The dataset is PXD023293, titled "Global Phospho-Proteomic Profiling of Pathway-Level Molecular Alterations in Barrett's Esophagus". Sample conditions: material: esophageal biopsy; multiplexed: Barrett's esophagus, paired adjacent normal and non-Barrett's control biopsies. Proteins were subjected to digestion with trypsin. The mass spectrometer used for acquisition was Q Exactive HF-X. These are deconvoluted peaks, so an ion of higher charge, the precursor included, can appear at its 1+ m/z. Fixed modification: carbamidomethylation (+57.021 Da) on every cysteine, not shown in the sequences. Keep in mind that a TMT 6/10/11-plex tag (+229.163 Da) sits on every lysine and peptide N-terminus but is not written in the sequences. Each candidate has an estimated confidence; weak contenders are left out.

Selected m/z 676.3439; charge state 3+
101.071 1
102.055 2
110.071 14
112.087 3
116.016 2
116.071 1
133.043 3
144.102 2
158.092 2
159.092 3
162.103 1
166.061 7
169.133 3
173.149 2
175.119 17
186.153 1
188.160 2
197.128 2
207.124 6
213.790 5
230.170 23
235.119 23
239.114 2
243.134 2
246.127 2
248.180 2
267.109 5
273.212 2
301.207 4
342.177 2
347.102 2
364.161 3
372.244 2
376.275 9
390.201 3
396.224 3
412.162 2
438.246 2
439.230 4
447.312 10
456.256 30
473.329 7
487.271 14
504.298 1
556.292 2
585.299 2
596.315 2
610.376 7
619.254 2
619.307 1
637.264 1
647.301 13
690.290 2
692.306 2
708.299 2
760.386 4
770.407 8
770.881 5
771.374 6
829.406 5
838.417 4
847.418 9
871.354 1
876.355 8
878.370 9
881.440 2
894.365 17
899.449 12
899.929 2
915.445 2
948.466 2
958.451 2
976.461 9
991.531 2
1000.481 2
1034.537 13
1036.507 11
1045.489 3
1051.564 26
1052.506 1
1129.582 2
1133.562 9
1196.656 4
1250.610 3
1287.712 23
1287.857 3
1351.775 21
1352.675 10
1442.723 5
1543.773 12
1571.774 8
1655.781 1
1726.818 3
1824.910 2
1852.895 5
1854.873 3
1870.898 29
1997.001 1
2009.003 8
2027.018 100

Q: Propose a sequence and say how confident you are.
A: AADCISEPVNREPPSR [very strong]

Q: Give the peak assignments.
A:
102.055	imm E
112.087	imm R-NH3
133.043	imm C(cam)
158.092	y1-NH3
175.119	y1
230.170	cleaved tag
273.212	a1
301.207	b1
342.177	y3-NH3
347.102	int ADC
372.244	b2
438.246	y4-H2O
439.230	y4-NH3
456.256	y4
487.271	b3
585.299	y5
596.315	int PVNRE
619.307	a4
647.301	b4
760.386	b5
770.881	y13^2
829.406	b6-H2O
838.417	y7-NH3
847.418	b6
948.466	a7
958.451	b7-H2O
976.461	b7
1034.537	y9-NH3
1051.564	y9
1250.610	y11-NH3
1442.723	b11
1543.773	a12
1571.774	b12
1655.781	y14
1726.818	y15
1824.910	a15
1852.895	b15
2027.018	prec

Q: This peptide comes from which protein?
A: Glycerol-3-phosphate dehydrogenase, mitochondrial (GPD2, P43304), residues 42 to 57.

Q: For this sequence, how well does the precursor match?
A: Theoretical m/z 676.3441; mass error -0.3 ppm.